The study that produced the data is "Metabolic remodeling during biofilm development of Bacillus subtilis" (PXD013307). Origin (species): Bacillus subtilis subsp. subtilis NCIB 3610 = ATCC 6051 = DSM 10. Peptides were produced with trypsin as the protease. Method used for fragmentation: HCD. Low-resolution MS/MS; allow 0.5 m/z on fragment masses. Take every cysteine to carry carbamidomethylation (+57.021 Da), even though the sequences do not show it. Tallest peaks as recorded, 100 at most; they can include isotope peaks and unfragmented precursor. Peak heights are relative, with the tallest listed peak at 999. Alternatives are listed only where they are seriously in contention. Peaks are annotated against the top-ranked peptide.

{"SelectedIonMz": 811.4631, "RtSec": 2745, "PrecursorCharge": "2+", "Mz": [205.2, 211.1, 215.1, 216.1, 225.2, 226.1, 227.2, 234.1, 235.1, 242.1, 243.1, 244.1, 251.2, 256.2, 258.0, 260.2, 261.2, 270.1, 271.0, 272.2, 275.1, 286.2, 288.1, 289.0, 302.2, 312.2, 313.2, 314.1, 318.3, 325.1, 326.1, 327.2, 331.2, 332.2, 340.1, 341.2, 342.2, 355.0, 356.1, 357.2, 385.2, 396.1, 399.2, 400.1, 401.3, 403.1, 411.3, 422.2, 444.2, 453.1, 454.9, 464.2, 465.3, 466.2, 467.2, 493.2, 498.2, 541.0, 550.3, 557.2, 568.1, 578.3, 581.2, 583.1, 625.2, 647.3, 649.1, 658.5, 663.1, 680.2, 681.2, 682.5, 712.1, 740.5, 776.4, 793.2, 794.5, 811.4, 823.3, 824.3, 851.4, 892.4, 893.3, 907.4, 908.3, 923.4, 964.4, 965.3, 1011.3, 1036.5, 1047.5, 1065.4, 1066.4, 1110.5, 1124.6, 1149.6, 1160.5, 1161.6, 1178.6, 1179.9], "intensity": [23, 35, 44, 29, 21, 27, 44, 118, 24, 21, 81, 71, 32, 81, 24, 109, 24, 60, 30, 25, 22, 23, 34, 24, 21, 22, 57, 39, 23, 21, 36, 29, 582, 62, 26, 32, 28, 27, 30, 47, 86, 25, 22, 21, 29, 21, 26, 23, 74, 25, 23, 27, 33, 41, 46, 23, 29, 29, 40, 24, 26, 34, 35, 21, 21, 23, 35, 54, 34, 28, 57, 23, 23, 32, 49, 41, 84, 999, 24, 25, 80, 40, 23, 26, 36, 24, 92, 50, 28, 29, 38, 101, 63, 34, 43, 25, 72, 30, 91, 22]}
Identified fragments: 234.1 = y2 +SK, 331.2 = y3 +P, 444.2 = y4 +I, 658.5 = y6 +TL, 1124.6 = y10, 256.2 = b3 +AAL, 385.2 = b4 +E, 498.2 = b5 +L, 851.4 = b8 +SEH, 964.4 = b9 +I, 1065.4 = b10 +T, 1178.6 = b11 +L, 313.2 = y3-H2O, 1047.5 = b10-H2O, 1160.5 = b11-H2O, 357.2 = a4, 965.3 = b9 M+1, 1066.4 = b10 M+1, 1161.6 = b11-H2O M+1
Possible sequences:
1. AALELSEHITLIPSK, almost certain, 99%
Calculated mass: 1620.9087 Da
Neutral mass: 1620.912 Da
Order not shown by the fragments: A1-L3, S6-H8, S14-K15